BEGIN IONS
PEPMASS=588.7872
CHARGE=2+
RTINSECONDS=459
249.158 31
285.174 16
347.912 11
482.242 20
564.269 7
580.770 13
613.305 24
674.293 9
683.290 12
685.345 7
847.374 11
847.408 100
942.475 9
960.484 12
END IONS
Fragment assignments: {"613.305": "y5", "847.408": "y7", "960.484": "y8", "564.269": "b5", "482.242": "y4-NH3", "942.475": "y8-H2O"}
Top hit: SEIYANNTHK (prob. 90%)
Modifications: none; Monoisotopic mass: 1175.5571 Da; Error: +2.3 ppm; Bonds covered: 3 of 9; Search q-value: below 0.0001; Species: Flavobacterium johnsoniae; Measured neutral mass: 1175.560 Da; Order not fixed by the main ion series: S1-E2, Y4-A5, N6-K10

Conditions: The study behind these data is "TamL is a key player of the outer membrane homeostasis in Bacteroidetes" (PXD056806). Organism of origin: Flavobacterium johnsoniae. Digestion enzyme: trypsin. Mass spectrometer: timsTOF Pro.